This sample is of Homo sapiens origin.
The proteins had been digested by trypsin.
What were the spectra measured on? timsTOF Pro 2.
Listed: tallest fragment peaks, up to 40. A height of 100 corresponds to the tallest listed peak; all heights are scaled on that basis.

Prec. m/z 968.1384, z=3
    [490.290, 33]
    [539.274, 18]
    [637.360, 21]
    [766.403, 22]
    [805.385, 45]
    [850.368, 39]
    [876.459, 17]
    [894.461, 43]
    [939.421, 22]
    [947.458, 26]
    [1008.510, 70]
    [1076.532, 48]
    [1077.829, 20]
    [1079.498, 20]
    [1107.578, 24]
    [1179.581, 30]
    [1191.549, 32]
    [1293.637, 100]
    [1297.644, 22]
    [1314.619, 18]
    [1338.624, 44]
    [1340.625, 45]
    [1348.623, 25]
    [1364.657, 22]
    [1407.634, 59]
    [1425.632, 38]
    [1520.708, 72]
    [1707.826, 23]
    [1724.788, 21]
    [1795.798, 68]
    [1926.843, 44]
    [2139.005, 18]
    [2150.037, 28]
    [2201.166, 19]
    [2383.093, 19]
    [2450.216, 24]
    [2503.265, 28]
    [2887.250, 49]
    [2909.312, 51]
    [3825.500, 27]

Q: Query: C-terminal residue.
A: R, arginine.

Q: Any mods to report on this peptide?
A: No, nothing to report.

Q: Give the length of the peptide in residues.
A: The peptide is 27 residues long.

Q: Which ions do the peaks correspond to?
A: 490.29 y4, 637.36 y5 +F, 766.40 y6 +E, 894.46 y7 +Q, 1008.51 y8 +N, 1107.58 y9 +V, 1293.64 y11 +DA, 1364.66 y12 +A, 850.37 b9, 1076.53 b11 +LL, 1191.55 b12 +D, 1338.62 b13 +F, 1425.63 b14 +S, 1724.79 b17 +LAD, 1795.80 b18 +A, 876.46 y7-H2O, 1407.63 b14-H2O, 1520.71 b15-H2O

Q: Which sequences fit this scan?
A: TPSSYGAGELLDFSLADAVNQEFLTTR
Reliability: 98%

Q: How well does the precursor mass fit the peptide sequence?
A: Computed m/z 968.1417, giving -3.4 ppm error.